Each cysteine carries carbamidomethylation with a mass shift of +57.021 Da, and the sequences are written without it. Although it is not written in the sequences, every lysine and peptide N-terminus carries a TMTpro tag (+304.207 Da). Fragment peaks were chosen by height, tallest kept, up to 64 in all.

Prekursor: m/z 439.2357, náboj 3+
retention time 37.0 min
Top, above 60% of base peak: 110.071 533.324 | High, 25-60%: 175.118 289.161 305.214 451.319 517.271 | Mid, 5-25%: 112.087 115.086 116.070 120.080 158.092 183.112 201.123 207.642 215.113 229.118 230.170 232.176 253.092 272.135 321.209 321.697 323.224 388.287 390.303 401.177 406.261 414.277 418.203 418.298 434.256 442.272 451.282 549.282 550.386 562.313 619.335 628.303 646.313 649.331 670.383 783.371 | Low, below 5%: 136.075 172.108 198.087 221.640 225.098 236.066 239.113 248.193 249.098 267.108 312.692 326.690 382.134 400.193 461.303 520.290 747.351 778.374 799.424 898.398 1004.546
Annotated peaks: imm(H) (110.071), imm(R-NH3) (112.087), y1-NH3 (158.092), y1 (175.118), internal-EV-CO (201.123), y2-NH3 (215.113), internal-DH-CO (225.098), internal-EV (229.118), internal-HE-CO (239.113), internal-HE-H2O (249.098), internal-DH (253.092), internal-HE (267.108), y3-NH3 (272.135), y3 (289.161), cleaved tag (305.214), b3-H2O++ (326.690), internal-DHE (382.134), a1 (390.303), y4-H2O (400.193), y4-NH3 (401.177), y4 (418.203), b1 (418.298), y5 (517.271), b2 (533.324), y6-H2O (628.303), y6 (646.313), b3 (670.383), y7 (783.371), b4 (799.424), y8 (898.398)
Likeliest peptide: LDHEVEGGR
Probability correct: 0.99
Bonds covered: 7 of 8
Measured neutral mass: 1314.685 Da
Residues whose order the peaks leave open: none

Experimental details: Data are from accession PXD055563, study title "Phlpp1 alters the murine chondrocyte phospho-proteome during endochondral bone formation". Sample origin: Mus musculus. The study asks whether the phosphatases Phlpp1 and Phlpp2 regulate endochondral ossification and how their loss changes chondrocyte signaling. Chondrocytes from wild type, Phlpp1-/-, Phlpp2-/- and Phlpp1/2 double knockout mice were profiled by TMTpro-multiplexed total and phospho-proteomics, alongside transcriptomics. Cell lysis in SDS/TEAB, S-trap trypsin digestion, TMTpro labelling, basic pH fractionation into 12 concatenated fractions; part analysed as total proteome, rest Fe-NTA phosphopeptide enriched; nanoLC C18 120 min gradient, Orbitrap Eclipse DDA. Experimental condition: material: chondrocytes; extract: total protein (unenriched); fraction: 12. Enzyme: trypsin.